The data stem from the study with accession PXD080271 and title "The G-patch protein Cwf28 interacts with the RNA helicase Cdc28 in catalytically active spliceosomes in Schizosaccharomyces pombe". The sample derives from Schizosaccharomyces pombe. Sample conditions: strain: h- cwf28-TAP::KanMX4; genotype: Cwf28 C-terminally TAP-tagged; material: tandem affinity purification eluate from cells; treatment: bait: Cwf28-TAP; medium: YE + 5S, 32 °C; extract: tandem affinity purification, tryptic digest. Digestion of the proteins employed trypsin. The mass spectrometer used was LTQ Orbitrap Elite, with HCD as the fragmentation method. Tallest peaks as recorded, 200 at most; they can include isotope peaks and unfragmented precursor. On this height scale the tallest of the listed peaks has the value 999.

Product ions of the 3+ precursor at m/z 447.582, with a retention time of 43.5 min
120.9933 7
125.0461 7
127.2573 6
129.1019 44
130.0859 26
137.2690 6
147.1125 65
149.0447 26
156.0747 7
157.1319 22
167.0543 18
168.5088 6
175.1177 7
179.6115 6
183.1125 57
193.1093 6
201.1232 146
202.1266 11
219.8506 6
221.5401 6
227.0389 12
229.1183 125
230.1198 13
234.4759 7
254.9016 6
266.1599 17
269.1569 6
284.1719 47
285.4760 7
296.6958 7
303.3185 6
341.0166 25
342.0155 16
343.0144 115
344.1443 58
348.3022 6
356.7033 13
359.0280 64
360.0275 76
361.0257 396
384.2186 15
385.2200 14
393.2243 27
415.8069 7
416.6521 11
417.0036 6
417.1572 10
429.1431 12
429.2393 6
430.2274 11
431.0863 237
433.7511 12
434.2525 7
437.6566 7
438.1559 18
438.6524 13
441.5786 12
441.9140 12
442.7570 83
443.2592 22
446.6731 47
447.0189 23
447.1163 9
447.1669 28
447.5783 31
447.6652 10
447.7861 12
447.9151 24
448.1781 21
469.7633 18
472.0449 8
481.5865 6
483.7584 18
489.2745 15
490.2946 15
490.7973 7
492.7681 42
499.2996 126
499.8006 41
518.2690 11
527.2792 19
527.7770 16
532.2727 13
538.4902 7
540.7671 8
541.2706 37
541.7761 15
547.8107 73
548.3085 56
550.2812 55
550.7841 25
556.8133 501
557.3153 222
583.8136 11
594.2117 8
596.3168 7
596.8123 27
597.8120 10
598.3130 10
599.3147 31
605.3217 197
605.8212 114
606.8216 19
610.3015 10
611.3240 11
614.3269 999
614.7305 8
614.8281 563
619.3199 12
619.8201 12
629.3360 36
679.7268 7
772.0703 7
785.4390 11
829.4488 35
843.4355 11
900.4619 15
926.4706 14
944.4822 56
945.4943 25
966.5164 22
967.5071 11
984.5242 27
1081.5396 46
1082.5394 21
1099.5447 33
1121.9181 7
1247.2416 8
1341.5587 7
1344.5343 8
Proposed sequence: LDDLVRPFTHK, probability 99%
Mods: none
Formula: C61H97N17O17
Monoisotopic mass: 1339.7248 Da
Explained intensity: 62%
Cleavages seen: 8 of 10
Protein match: U2 snRNP component prp10 (prp10, Q10178)
Taxon: Schizosaccharomyces pombe
Assignments: 147.1125 is y1+, 284.1719 is y2+, 629.3360 is y5+, 785.4390 is y6+, 393.2243 is y6++, 442.7570 is y7++, 499.2996 is y8++, 556.8133 is y9++, 614.3269 is y10++, 229.1183 is b2+, 344.1443 is b3+, 356.7033 is b6++, 129.1019 is y1-H2O+, 130.0859 is y1-NH3+, 266.1599 is y2-H2O+, 611.3240 is y5-H2O+, 384.2186 is y6-H2O++, 433.7511 is y7-H2O++, 490.2946 is y8-H2O++, 547.8107 is y9-H2O++, 605.3217 is y10-H2O++, 201.1232 is a2+, 441.5786 is precursor-H2O+++, 447.5783 is precursor+++, 202.1266 is a2+ isotope, 230.1198 is b2+ isotope, 434.2525 is y7-H2O++ isotope, 441.9140 is precursor-H2O+++ isotope, 443.2592 is y7++ isotope, 447.9151 is precursor+++ isotope, 490.7973 is y8-H2O++ isotope, 499.8006 is y8++ isotope, 548.3085 is y9-H2O++ isotope, 557.3153 is y9++ isotope, 605.8212 is y10-H2O++ isotope, 614.8281 is y10++ isotope